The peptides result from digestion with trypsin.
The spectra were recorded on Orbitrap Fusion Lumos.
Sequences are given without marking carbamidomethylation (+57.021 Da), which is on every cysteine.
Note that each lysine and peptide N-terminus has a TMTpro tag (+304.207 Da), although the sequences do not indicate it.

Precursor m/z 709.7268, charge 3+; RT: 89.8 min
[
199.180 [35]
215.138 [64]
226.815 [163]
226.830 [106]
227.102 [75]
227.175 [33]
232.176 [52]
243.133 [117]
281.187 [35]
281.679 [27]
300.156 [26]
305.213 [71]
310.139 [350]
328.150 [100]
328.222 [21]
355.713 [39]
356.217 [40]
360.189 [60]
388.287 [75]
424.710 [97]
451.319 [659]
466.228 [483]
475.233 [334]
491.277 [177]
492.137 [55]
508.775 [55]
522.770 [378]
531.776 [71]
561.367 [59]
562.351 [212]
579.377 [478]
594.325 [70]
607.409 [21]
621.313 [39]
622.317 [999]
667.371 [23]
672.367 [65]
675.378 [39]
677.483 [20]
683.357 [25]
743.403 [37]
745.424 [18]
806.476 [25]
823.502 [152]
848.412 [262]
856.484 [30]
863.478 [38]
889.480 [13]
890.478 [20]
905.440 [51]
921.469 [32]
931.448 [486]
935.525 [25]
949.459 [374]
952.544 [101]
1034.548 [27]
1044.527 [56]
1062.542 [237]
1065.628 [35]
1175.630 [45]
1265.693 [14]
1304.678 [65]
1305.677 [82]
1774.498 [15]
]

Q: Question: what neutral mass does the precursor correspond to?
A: First m/z − 1.00728, then × 3: 2126.159 Da.

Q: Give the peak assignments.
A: 451.319 (y1 +K); 579.377 (y2 +Q); 355.713 (y3++ +M); 823.502 (y4 +I); 952.544 (y5 +E); 1065.628 (y6 +L); 491.277 (b2 +GE); 622.317 (b3 +M); 848.412 (b5 +PE); 949.459 (b6 +T); 1062.542 (b7 +L); 1175.630 (b8 +L); 1304.678 (b9 +E); 561.367 (y2-H2O); 562.351 (y2-NH3); 281.679 (y2-NH3++); 806.476 (y4-NH3); 935.525 (y5-NH3); 931.448 (b6-H2O); 1044.527 (b7-H2O); 594.325 (a3); 921.469 (a6); 1034.548 (a7); 199.180 (internal LL-CO); 215.138 (internal TL); 227.102 (internal PE); 227.175 (internal LL); 243.133 (internal LE); 310.139 (internal PET-H2O); 328.150 (internal PET); 328.222 (internal TLL); 356.217 (internal LLE); 683.357 (internal PETLLE); 305.213 (intact tag); 1305.677 (b9 M+1)

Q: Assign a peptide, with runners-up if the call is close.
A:
  GEMPETLLEIMQK 99%

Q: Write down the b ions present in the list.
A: b2, b3, b5, b6, b7, b8 and b9.